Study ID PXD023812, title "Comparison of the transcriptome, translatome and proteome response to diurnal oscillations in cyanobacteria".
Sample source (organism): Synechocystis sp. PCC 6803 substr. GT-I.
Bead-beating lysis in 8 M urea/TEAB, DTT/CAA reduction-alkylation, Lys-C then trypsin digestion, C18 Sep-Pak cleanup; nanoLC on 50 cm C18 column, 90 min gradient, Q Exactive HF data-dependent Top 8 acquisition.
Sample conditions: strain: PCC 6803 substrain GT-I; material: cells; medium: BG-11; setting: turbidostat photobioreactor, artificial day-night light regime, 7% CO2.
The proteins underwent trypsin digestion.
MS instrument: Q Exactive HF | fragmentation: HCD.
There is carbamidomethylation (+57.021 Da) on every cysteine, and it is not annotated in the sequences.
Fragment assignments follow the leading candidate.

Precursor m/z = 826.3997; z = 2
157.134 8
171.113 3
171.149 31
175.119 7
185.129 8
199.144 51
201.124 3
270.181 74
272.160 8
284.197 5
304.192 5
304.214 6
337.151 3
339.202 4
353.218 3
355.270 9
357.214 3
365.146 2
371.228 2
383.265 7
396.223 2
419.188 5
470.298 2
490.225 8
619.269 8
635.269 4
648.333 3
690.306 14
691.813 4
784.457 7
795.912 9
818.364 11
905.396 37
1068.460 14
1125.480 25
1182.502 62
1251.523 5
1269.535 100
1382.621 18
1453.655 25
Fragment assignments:
- int. AL-CO, 157.134
- int. VA, 171.113
- a2, 171.149
- y1, 175.119
- int. AL, 185.129
- b2, 199.144
- int. LS, 201.124
- b3, 270.181
- int. ALS, 272.160
- int. VAL, 284.197
- a4, 355.270
- int. SGGY, 365.146
- int. VALS, 371.228
- b4, 383.265
- y3, 419.188
- b5, 470.298
- y4, 490.225
- y5, 619.269
- y12^2+, 635.269
- y6, 690.306
- y13^2+, 691.813
- y7, 818.364
- y8, 905.396
- y9, 1068.460
- y10, 1125.480
- y11, 1182.502
- y12-H2O, 1251.523
- y12, 1269.535
- y13, 1382.621
- y14, 1453.655
Peptide: VVALSGGYSQAEAN(deam)ER (very likely, 90%)
Explained intensity: 93%; Backbone bonds with an ion: 13 of 15; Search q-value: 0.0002; Measured neutral mass: 1650.785 Da; Stretches of unproven order: N14-E15